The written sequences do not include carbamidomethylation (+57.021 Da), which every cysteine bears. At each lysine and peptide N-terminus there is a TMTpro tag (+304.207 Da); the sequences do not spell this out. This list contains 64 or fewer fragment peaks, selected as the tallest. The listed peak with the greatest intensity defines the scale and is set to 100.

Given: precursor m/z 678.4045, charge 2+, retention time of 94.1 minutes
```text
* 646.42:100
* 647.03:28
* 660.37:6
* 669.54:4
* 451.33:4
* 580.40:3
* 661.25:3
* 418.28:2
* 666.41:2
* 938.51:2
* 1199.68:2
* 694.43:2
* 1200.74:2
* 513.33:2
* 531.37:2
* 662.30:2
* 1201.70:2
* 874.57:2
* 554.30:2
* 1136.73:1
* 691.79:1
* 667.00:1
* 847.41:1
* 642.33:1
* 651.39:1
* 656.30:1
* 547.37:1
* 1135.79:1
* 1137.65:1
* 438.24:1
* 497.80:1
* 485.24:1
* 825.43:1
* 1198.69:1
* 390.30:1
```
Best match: LLYGM(+15.99)ALVR - 90%
Molecular formula: C56[13C]7H107N13[15N]2O15S; Calculated monoisotopic mass: 1354.7967 Da; Error: -1.7 ppm; Cleavages seen: 2 of 8; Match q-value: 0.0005; Source protein: Ribosomal biogenesis protein LAS1L (LAS1L, Q9Y4W2); Organism: Homo sapiens; Observed mass: 1354.794 Da; Order not shown by the fragments: L2-Y3, G4-R9
Annotation:
938.51 y8
418.28 b1
694.43 b3
666.41 a3
669.54 precursor-18^2

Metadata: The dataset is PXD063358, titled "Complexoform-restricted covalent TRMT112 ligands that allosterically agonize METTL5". This sample is of Homo sapiens origin. Ramos cells treated with competitors (50 µM, 3 h) then alkyne probes (10 µM, 1 h); lysate click-conjugated to biotin-azide, streptavidin-enriched, on-bead trypsin digest, TMT labelled, fractionated; C18 nanoLC, Orbitrap MS3-based TMT quantification. Protein cleavage by trypsin. For these spectra the fragmentation method was CID. Fragments were measured at unit resolution, so match them within 0.5 m/z.